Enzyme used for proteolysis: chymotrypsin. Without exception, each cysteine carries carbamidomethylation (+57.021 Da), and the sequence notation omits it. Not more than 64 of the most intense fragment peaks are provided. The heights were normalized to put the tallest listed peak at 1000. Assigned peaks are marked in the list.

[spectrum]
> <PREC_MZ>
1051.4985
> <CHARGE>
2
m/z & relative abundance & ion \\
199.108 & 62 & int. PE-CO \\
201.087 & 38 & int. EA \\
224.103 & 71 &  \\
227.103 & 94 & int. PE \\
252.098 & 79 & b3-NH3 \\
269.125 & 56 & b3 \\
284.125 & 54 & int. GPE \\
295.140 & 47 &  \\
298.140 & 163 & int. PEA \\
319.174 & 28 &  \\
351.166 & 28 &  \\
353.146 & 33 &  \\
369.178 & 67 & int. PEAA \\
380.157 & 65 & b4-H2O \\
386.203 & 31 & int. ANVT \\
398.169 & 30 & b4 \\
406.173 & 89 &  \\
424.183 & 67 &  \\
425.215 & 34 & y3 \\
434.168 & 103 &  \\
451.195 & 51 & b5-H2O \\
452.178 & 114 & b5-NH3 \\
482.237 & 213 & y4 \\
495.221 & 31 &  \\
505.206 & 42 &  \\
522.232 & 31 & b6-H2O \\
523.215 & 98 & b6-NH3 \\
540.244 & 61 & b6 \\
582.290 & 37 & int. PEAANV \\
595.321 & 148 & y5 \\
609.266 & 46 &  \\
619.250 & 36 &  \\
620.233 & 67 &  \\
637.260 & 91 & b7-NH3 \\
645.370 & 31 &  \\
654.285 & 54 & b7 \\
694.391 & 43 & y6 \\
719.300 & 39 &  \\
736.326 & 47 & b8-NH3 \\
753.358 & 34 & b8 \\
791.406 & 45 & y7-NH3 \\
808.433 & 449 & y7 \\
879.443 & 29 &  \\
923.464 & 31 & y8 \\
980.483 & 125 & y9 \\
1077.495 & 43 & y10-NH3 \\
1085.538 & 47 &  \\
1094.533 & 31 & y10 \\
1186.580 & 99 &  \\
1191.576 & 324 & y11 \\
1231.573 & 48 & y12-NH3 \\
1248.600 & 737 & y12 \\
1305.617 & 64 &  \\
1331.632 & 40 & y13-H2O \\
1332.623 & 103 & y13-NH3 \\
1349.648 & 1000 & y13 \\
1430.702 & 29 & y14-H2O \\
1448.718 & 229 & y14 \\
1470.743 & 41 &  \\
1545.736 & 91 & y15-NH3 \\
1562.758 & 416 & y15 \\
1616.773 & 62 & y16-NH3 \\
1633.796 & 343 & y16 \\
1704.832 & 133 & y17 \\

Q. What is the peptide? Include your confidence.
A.
  NGPEAANVTGPNGDNVIGSRY, very high, 99%

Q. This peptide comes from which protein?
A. CSD domain-containing protein (cey-2, P91306), residues 126 to 146.

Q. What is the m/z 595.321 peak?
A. Identity of m/z 595.321: y5 - the last 5 residues (IGSRY), charge 1+.

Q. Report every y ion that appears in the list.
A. y3, y4, y5, y6, y7, y8, y9, y10, y11, y12, y13, y14, y15, y16 and y17.